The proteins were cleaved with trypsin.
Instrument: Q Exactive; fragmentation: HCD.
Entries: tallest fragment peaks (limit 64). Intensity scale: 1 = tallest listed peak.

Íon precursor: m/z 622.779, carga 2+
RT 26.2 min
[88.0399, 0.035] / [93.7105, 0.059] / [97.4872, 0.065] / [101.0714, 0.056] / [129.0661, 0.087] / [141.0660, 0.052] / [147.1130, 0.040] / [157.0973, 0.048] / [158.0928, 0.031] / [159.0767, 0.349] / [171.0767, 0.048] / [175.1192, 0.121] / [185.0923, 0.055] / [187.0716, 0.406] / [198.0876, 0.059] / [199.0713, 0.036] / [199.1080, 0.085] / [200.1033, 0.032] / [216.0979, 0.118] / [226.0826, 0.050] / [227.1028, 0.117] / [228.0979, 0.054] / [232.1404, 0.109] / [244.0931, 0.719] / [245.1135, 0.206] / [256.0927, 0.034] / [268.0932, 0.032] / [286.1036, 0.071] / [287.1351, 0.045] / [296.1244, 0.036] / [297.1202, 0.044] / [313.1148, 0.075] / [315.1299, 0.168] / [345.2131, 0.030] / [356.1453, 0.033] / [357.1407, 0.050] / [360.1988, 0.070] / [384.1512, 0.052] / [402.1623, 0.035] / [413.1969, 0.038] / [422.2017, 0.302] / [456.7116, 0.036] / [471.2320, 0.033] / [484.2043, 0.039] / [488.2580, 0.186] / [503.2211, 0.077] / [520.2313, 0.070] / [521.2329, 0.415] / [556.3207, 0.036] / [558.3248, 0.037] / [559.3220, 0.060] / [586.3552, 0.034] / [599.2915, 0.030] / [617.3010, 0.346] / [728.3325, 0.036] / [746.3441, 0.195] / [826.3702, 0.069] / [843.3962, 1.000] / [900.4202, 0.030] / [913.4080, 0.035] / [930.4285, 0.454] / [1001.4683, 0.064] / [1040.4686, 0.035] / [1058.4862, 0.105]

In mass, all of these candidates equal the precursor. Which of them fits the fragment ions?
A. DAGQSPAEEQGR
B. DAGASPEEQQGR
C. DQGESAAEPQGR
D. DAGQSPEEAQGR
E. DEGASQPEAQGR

The answer is DAGASPEEQQGR, option B.

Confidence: high, 99%
Peak assignments: 175.1192 = y1 +R, 232.1404 = y2 +G, 360.1988 = y3 +Q, 488.2580 = y4 +Q, 617.3010 = y5 +E, 746.3441 = y6 +E, 843.3962 = y7 +P, 422.2017 = y7++, 930.4285 = y8 +S, 1001.4683 = y9 +A, 1058.4862 = y10 +G, 187.0716 = b2 +DA, 244.0931 = b3 +G, 315.1299 = b4 +A, 402.1623 = b5 +S, 158.0928 = y1-NH3, 471.2320 = y4-NH3, 599.2915 = y5-H2O, 728.3325 = y6-H2O, 826.3702 = y7-NH3, 413.1969 = y7-H2O++, 913.4080 = y8-NH3, 456.7116 = y8-H2O++, 1040.4686 = y10-H2O, 521.2329 = y10-NH3++, 226.0826 = b3-H2O, 297.1202 = b4-H2O, 384.1512 = b5-H2O, 88.0399 = a1, 159.0767 = a2, 216.0979 = a3, 287.1351 = a4, 129.0661 = internal-AG, 157.0973 = internal-SP-CO, 185.0923 = internal-SP, 199.1080 = internal-PE-CO, 200.1033 = internal-AGA, 227.1028 = internal-PE, 356.1453 = internal-PEE, 484.2043 = internal-PEEQ, 101.0714 = imm. Q